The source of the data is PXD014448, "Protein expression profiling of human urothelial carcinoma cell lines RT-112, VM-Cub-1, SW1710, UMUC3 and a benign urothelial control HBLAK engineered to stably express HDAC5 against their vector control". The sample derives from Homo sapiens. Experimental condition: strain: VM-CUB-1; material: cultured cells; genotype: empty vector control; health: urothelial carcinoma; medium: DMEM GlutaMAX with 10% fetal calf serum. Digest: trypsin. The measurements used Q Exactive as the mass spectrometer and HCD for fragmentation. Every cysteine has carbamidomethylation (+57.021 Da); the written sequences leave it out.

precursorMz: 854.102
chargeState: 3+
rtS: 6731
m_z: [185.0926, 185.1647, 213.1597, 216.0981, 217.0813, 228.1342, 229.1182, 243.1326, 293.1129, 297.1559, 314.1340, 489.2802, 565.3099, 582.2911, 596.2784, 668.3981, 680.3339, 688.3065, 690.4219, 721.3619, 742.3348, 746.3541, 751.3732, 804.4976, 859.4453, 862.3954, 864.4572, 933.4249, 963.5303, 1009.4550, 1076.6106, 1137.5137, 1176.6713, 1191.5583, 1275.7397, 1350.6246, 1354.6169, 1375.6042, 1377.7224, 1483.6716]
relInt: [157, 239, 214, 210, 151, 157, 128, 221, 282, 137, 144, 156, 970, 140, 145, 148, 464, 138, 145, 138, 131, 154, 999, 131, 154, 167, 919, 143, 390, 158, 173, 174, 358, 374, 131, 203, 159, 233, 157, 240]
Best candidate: VLDGAVLVLCAVGGVQCQTMTVNR
Confidence in the match: 90%
Chemical formula: C107H186N32O34S3; Theoretical neutral mass: 2559.2971 Da; Share of listed intensity explained: 14%; Backbone bonds with an ion: 7 of 23; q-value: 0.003; From protein: Elongation factor G, mitochondrial (GFM1, Q96RP9); Protein positions: 137-160; Species: Homo sapiens; Neutral mass: 2559.284 Da; Stretches of unproven order: V1-L2, D3-L7, V8-V12, G13-V15, C17-Q18, T19-M20, T21-R24
Labelled peaks: 185.1647 -> a2 | 213.1597 -> b2 | 489.2802 -> y4 | 668.3981 -> b7 | 721.3619 -> y6 | 1009.4550 -> y8 | 1137.5137 -> y9 | 1350.6246 -> y12
Probably co-isolated: YGLFQHICTAYELVLADGSFVR (3+), giving 565.3099 -> y5 | 680.3339 -> y6 | 751.3732 -> y7 | 859.4453 -> b7 | 864.4572 -> y8 | 963.5303 -> y9 | 1076.6106 -> y10 | 1191.5583 -> b10 | 1354.6169 -> b11 | 1483.6716 -> b12